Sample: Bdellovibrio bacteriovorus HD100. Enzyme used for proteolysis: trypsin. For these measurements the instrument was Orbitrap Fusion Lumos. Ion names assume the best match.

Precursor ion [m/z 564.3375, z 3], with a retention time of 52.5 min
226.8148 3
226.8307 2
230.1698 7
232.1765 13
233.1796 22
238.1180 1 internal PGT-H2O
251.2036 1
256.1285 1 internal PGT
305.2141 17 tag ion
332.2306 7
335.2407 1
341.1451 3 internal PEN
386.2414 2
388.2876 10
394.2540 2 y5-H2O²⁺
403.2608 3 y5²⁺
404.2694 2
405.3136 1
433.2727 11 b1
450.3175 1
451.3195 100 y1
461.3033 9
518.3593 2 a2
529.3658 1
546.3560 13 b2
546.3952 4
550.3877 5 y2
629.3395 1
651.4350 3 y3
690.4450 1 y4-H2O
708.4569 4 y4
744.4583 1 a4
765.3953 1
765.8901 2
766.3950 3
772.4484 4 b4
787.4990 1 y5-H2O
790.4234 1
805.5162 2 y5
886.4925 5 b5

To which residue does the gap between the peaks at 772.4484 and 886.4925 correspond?
The spacing of 114.0441 matches asparagine (N), whose residue mass is 114.0429.

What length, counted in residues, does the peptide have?
The peptide is 10 residues long.

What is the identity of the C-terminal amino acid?
Lysine, i.e. K.

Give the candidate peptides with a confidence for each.
[TMTpro]-QIPENPGTVK[TMTpro]
Reliability: firm

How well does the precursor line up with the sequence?
The calculated m/z is 564.3376, so the error is -0.2 ppm.

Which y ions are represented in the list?
y1, y2, y3, y4 and y5.

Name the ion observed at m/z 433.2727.
It is b1 at m/z 433.2727: the first residue (Q), charge 1+.

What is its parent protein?
GTPase Der (engA, Q6MLR3), residues 169 to 178.